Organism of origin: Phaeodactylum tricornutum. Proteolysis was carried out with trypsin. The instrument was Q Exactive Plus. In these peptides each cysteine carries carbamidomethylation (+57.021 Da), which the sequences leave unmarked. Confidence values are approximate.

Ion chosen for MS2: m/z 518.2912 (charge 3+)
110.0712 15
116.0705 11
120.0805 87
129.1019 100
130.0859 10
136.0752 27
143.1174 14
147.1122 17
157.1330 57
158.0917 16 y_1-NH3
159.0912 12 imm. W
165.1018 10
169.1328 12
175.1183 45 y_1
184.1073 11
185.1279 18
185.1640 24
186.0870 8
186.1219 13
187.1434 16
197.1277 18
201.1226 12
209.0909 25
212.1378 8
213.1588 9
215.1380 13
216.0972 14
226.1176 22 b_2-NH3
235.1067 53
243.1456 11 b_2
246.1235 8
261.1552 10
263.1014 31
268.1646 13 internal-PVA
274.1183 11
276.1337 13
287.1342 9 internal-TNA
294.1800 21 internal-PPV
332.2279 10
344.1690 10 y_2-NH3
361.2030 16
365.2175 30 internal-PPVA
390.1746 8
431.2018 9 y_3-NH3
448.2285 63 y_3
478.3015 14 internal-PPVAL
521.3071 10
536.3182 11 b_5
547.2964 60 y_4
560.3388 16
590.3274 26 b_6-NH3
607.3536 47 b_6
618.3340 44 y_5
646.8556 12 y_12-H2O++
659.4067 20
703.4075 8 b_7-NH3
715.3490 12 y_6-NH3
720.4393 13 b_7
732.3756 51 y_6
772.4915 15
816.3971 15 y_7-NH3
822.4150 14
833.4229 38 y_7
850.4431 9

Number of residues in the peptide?
14 residues in total.

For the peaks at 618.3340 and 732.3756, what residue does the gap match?
The match is asparagine (N): gap 114.0416, residue mass 114.0429.

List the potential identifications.
NKPPVALTNAVSWR, probability 0.99